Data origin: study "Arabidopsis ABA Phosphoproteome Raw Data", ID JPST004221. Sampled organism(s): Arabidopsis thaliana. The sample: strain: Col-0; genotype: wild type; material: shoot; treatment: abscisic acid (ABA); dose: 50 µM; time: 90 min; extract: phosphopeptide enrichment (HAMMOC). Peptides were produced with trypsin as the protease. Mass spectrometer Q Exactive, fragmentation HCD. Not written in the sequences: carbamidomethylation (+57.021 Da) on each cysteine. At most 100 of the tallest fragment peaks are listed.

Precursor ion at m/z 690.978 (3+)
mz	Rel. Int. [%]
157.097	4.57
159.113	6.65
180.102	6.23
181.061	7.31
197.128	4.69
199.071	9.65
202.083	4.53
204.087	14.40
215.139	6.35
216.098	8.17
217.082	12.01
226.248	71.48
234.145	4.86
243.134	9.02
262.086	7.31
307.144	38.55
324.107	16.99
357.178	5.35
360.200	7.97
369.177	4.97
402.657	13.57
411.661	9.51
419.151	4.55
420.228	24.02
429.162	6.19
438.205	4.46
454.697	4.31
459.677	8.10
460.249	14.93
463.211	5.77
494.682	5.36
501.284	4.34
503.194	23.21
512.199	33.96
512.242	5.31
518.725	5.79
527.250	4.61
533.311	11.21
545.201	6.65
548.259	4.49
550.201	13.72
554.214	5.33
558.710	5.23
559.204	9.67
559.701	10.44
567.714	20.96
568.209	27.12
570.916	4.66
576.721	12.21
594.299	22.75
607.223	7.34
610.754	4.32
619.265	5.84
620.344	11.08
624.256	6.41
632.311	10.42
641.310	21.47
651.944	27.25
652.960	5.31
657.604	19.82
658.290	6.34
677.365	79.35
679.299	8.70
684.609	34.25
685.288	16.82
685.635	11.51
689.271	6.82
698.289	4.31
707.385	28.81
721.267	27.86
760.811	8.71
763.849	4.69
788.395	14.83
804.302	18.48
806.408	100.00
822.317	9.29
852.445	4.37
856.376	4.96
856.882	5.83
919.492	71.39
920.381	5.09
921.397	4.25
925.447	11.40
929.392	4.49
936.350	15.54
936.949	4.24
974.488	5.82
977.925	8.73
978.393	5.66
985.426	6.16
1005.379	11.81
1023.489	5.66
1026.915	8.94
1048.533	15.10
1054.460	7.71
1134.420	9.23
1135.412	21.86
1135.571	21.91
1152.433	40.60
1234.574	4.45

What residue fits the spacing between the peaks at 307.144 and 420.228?
The gap comes to 113.084. The residue that fits is leucine or isoleucine (L/I), residue mass 113.084.

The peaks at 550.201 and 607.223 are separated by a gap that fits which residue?
Gap: 57.022 | Match: glycine (G) | Residue mass: 57.021

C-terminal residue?
The residue is lysine (K).

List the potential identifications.
RS(ph)PEGNTNSEIEGSLLCK
Confidence: 0.99

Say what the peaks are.
m/z 307.144: y2 +CK
m/z 420.228: y3 +L
m/z 533.311: y4 +L
m/z 620.344: y5 +S
m/z 677.365: y6 +G
m/z 806.408: y7 +E
m/z 919.492: y8 +I
m/z 460.249: y8^2
m/z 1048.533: y9 +E
m/z 1135.571: y10 +S
m/z 324.107: b2 +RS(ph)
m/z 550.201: b4 +PE
m/z 607.223: b5 +G
m/z 721.267: b6 +N
m/z 822.317: b7 +T
m/z 411.661: b7^2
m/z 936.350: b8 +N
m/z 512.199: b9^2 +S
m/z 1152.433: b10 +E
m/z 576.721: b10^2
m/z 788.395: y7-H2O
m/z 804.302: b7-H2O
m/z 402.657: b7-H2O^2
m/z 459.677: b8-H2O^2
m/z 1005.379: b9-H2O
m/z 463.211: b9-H3PO4^2
m/z 503.194: b9-H2O^2
m/z 1054.460: b10-H3PO4
m/z 1134.420: b10-H2O
m/z 1135.412: b10-NH3
m/z 567.714: b10-H2O^2
m/z 568.209: b10-NH3^2
m/z 624.256: b11-H2O^2
m/z 689.271: b12-NH3^2
m/z 760.811: b14-H2O^2
m/z 199.071: int SE-H2O
m/z 202.083: int NS
m/z 215.139: int EI-CO
m/z 216.098: int NT
m/z 217.082: int SE
m/z 243.134: int EI

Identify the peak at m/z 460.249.
m/z 460.249, ion y8^2, the last 8 residues (IEGSLLCK), charge 2+.

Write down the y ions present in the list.
y2, y3, y4, y5, y6, y7, y8, y9 and y10.

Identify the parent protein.
Knl1 C-terminal RWD domain-containing protein (At2g04235, F4IV62), residues 599 to 616 (other genes whose proteins hold it: 2).

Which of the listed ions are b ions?
b2, b4, b5, b6, b7, b8, b9 and b10.